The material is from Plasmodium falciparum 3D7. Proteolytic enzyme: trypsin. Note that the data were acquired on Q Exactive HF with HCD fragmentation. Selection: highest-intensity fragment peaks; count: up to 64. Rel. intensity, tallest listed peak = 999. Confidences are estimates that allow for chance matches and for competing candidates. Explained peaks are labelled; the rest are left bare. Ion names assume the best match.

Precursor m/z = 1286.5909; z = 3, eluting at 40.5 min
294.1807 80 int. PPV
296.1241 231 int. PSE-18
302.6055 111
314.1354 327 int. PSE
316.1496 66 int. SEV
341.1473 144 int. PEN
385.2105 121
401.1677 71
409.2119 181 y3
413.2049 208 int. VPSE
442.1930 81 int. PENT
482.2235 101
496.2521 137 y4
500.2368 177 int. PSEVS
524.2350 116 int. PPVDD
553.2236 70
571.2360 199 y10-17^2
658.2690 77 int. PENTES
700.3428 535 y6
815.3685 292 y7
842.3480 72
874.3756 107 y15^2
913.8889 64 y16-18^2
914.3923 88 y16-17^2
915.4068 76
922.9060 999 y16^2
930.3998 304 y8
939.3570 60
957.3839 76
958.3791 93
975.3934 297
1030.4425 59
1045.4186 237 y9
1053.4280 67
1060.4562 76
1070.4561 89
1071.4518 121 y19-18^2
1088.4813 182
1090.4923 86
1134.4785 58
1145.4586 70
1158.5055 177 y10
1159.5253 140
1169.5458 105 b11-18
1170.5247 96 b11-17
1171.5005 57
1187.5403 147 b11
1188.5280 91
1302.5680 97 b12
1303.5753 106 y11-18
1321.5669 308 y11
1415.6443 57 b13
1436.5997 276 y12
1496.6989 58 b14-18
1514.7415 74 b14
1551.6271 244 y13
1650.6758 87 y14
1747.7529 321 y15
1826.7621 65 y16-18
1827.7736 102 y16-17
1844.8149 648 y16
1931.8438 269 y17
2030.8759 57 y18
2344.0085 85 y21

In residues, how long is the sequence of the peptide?
Residues: 35.

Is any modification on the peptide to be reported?
No, none.

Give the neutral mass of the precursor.
It is 3856.751 Da, since (m/z − 1.00728) × 3 gives that value.

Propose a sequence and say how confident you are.
DVIPENTESTTDLVPSEVSPPVDDYLDDDGFSSFR 99%

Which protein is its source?
Skeleton-binding protein 1 (PF3D7_0501300, Q8I487), residues 127 to 161.

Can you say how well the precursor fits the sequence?
Compared with the calculated m/z (1286.5848), the error amounts to +4.7 ppm.

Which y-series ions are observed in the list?
y3, y4, y6, y7, y8, y9, y10, y11, y12, y13, y14, y15, y16, y17, y18 and y21.